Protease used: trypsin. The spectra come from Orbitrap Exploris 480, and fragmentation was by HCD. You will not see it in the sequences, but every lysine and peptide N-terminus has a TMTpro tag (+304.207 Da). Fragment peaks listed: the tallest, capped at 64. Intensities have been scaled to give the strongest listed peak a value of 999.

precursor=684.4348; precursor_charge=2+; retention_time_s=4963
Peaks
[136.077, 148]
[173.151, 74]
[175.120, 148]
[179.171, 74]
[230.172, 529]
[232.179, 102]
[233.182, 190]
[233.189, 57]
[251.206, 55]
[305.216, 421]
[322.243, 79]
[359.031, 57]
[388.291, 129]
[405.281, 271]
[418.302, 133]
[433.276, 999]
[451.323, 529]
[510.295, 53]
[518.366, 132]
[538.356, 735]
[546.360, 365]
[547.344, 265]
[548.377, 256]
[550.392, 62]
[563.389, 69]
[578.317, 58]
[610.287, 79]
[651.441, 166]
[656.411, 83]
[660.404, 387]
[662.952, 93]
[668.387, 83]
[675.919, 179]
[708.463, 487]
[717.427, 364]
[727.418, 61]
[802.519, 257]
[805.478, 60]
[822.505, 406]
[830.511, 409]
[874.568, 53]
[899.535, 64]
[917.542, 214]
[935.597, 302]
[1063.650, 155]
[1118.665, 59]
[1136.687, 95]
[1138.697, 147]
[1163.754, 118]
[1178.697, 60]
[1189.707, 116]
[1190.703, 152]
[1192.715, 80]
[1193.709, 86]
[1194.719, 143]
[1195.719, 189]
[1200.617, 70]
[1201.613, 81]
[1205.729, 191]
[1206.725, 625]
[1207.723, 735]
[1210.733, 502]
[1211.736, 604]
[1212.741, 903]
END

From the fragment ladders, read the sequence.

In neutral form, the 2+ precursor at m/z 684.4348 has a mass of 1366.855 Da.

Reading the y ions from the C-terminus, with water plus a proton (19.018) as the start:
y1 451.323: +432.305 = K(+304.21)
y2 538.356: +87.033 = S
y3 651.441: +113.085 = L/I
y4 708.463: +57.022 = G
y5 822.505: +114.042 = N
y6 935.597: +113.092 = L/I
Difference between MH+ and the last y ion: 432.27 = Q with the terminal +304.21

b-ion ladder, read starting at the N-terminus, from a single proton (1.007):
b1 433.276: +432.269 = Q with the terminal +304.21
b2 546.360: +113.084 = L/I
b3 660.404: +114.044 = N
b4 717.427: +57.023 = G
b5 830.511: +113.084 = L/I
b6 917.542: +87.031 = S
From the last b ion to the whole peptide (MH+ - H2O): 432.31 = K(+304.21)

Answer: the peptide is QLNGLSK, with calculated mass 1366.843 Da. The ladders do not distinguish L from I.

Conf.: 0.99
Matched peaks:
305.216: intact tag
405.281: a1
433.276: b1
451.323: y1
518.366: a2
538.356: y2
546.360: b2
651.441: y3
660.404: b3
675.919: precursor-NH3^2
708.463: y4
717.427: b4
802.519: a5
805.478: y5-NH3
822.505: y5
830.511: b5
899.535: b6-H2O
917.542: b6
935.597: y6